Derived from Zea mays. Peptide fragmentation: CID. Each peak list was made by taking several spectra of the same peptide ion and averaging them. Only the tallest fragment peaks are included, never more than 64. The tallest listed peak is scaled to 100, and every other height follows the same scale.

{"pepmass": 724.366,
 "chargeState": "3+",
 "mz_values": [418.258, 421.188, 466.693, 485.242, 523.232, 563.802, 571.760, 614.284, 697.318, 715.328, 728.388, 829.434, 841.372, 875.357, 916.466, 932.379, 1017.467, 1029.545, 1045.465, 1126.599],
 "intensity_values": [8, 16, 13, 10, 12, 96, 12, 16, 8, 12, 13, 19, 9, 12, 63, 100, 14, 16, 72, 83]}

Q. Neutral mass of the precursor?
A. Taking the proton mass 1.00728 off the m/z and then multiplying by 3 gives 2170.076 Da.

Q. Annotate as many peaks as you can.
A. 418.258 y4, 728.388 y6, 829.434 y7, 916.466 y8, 1029.545 y9, 1126.599 y10, 563.802 y10++, 485.242 b4, 614.284 b5, 715.328 b6, 875.357 b7, 932.379 b8, 466.693 b8++, 1045.465 b9, 523.232 b9++, 571.760 b10++, 697.318 b6-H2O, 1017.467 a9

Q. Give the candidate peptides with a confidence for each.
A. THFVETC[+57.0215]GLPISTYFSALK
Confidence: high

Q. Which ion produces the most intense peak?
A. m/z 932.379, ion b8, the first 8 residues (THFVETCG), charge 1+.

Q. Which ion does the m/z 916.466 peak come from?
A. What appears at m/z 916.466 is y8, namely the last 8 residues (STYFSALK), charge 1+.

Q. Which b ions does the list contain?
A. b4, b5, b6, b7, b8, b9 and b10.

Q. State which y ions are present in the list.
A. y4, y6, y7, y8, y9 and y10.